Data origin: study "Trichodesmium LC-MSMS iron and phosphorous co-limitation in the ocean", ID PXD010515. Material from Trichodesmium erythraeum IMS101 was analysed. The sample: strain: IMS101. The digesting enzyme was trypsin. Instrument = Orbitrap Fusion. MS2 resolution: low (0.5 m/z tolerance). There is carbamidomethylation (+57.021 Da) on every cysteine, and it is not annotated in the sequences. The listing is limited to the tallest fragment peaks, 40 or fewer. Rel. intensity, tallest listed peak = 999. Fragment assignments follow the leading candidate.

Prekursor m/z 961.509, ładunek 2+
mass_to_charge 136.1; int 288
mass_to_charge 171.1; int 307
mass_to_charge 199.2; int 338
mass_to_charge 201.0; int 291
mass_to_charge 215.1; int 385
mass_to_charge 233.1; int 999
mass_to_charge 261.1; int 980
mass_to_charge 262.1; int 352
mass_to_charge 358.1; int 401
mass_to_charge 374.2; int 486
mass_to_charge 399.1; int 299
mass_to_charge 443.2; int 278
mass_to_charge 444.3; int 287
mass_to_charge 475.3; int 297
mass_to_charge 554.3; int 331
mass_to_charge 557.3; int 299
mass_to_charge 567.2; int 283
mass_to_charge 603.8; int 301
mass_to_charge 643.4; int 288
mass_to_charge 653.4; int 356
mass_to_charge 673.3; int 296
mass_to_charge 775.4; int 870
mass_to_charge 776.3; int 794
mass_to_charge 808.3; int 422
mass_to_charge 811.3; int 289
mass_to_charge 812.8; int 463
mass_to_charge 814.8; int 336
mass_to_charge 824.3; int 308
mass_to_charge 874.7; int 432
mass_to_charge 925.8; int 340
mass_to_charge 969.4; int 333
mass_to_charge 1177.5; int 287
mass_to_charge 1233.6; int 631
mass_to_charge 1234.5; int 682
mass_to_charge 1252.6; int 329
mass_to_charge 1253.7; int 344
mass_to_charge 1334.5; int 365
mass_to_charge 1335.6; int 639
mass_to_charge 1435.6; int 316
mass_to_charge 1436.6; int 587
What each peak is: 775.4 is y7+; 1233.6 is y12+; 1334.5 is y13+ +T; 1435.6 is y14+ +T; 261.1 is b2+ +LF; 374.2 is b3+ +I; 443.2 is y4-NH3+; 233.1 is a2+
Suggested sequence: LFILTTGSQGEPMSALTR (0.90)
Explained intensity: 29%; Cleavages seen: 6 of 17; Species: Trichodesmium erythraeum; Measured neutral mass: 1921.003 Da; Residues whose order the peaks leave open: L1-F2, G7-E11, P12-R18